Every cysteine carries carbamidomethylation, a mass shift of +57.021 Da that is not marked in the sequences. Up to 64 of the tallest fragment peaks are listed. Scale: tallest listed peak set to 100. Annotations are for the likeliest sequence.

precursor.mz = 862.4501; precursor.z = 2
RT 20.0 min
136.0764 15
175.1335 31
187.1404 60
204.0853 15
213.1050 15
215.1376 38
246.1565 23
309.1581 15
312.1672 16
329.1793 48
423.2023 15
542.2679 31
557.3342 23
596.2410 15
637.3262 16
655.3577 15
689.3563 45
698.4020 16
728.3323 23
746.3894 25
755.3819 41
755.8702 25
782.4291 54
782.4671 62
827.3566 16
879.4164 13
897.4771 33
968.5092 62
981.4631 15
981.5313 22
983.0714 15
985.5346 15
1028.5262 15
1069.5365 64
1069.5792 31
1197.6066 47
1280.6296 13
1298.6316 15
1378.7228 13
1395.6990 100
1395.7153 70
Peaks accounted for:
1395.7153: y13
782.4671: y7
968.5092: y9
187.1404: a2
329.1793: b3
1197.6066: y11
689.3563: y13-18(2+)
755.3819: y14(2+)
215.1376: b2
897.4771: y8
1069.5792: y10
746.3894: y14-18(2+)
557.3342: y5
246.1565: y2
637.3262: b6-18
1280.6296: y12-18
1378.7228: y13-17
Possible sequences:
- TINPTQTADPQPTLAR: almost certain
PTMs: none | Precursor error: -2.6 ppm | Matched intensity: 52% | Order not shown by the fragments: T1-I2, P4-T5, P10-Q11, P12-L14, A15-R16

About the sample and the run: This one is from Opisthorchis viverrini. Proteins were digested with trypsin. Run on TripleTOF 6600.